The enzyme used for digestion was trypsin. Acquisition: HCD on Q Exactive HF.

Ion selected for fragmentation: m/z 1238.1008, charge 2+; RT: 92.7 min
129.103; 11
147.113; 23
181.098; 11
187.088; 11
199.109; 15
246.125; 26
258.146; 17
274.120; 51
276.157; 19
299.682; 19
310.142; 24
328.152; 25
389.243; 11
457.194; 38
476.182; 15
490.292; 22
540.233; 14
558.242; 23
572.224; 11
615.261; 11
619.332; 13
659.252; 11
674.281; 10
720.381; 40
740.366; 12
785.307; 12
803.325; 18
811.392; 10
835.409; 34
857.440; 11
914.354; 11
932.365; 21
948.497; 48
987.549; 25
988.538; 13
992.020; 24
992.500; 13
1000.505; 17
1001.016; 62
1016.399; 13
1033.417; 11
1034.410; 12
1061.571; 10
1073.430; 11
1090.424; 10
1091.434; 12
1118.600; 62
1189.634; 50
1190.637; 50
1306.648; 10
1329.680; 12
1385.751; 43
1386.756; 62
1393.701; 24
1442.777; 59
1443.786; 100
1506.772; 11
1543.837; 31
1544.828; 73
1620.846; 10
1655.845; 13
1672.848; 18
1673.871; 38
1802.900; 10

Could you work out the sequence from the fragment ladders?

The precursor sits at m/z 1238.1008 with charge 2+, so the neutral mass is 2474.187 Da.

y ladder as read from the C-terminus, with water plus a proton (19.018) as the base:
y1 147.113: +128.095 = K
y2 276.157: +129.044 = E
y3 389.243: +113.086 = L/I
y4 490.292: +101.049 = T
y5 619.332: +129.040 = E
y6 720.381: +101.049 = T
y7 835.409: +115.028 = D
y8 948.497: +113.088 = L/I
y9 1061.571: +113.074 = L/I
y10 1118.600: +57.029 = G
y11 1189.634: +71.034 = A
y13 1385.751: +196.117 = a gap that fits P + V (order open)
y14 1442.777: +57.026 = G
y15 1543.837: +101.060 = T
Whole peptide (MH+) minus the last y ion: 931.36 = an unread stretch

The b ions, taken from the N-terminus, build up from a proton (1.007):
b2 274.120: +273.113 = a gap that fits S + W (order open)
b4 476.182: +202.062 = a gap that fits A + M, or C + V, or D + S (order open)
b6 674.281: +198.099 = a gap that fits P + T (order open)
b7 803.325: +129.044 = E
b8 932.365: +129.040 = E
b9 1033.417: +101.052 = T
b10 1090.424: +57.007 = G

From these steps alone: [gap 273.113][gap 202.062][gap 198.099]EETG[gap 196.117]AGLLDTETLEK. I and L are not distinguished.

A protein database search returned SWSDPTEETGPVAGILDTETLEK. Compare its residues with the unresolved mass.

273.113: SW, 273.111 by calculation
202.062: SD, 202.059 by calculation
198.099: PT, 198.100 by calculation
196.117: PV, 196.121 by calculation
Peptide mass: 2474.170 Da (calculated).

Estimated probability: 99%
Ions assigned:
  1443.786 y14 iso1
  1118.600 y10
  1386.756 y13 iso1
  1442.777 y14
  274.120 b2
  1190.637 y11 iso1
  1189.634 y11
  948.497 y8
  1385.751 y13
  720.381 y6
  457.194 int PTEE
  835.409 y7
  1543.837 y15
  246.125 a2
  328.152 int PTE
  310.142 int PTE-H2O
  558.242 int PTEET
  147.113 y1
  490.292 y4
  932.365 b8
  276.157 y2
  1672.848 y16
  803.325 b7
  258.146 y2-H2O
  1000.505 y19^2
  199.109 int PT
  476.182 b4
  1655.845 y16-NH3
  619.332 y5
  785.307 b7-H2O
  1091.434 b10 iso1
  615.261 int PTEETG
  914.354 b8-H2O
  1033.417 b9
  389.243 y3
  181.098 int PT-H2O
  129.103 y1-H2O
  674.281 b6
  1090.424 b10
  1061.571 y9